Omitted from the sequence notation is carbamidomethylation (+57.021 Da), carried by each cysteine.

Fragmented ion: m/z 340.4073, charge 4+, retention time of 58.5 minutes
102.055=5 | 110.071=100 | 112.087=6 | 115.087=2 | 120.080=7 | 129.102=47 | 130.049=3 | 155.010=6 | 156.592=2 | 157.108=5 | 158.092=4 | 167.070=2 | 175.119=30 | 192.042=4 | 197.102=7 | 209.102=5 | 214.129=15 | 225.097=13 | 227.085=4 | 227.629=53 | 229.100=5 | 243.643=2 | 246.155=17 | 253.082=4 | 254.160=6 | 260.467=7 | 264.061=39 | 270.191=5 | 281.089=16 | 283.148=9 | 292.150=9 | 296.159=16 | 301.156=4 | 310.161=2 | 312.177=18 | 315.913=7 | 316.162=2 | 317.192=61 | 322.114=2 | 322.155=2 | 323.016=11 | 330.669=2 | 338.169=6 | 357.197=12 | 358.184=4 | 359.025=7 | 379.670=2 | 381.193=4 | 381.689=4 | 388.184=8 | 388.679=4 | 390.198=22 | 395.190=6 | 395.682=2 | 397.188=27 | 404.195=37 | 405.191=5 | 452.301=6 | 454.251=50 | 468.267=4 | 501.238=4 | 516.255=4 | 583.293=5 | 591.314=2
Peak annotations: 175.12 -> y1 +R, 246.16 -> y2 +A, 317.19 -> y3 +A, 454.25 -> y4 +H, 227.63 -> y4++, 591.31 -> y5 +H, 296.16 -> y5++, 397.19 -> y7++ +DS, 214.13 -> b2 +RG, 157.11 -> y1-H2O, 158.09 -> y1-NH3, 330.67 -> y6-H2O++, 388.18 -> y7-H2O++, 388.68 -> y7-NH3++, 197.10 -> b2-NH3, 283.15 -> b3-H3PO4, 468.27 -> b5-H3PO4, 583.29 -> b6-H3PO4, 292.15 -> b6-H3PO4++, 404.20 -> b8-H3PO4++, 315.91 -> precursor-H3PO4++++, 209.10 -> internal HA, 225.10 -> internal SH, 110.07 -> imm H, 112.09 -> imm R-NH3, 316.16 -> precursor-H3PO4++++ isotope
Call: RGS[+79.9663]GKDSHHAAR [55%]; RGSGKDS[+79.9663]HHAAR [45%]
Neutral mass: 1357.600 Da

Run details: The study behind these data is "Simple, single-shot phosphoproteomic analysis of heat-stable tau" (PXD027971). Organisms in this study: Macaca mulatta and Rattus norvegicus. Enzymatic digestion was performed using trypsin. Source instrument: Q Exactive.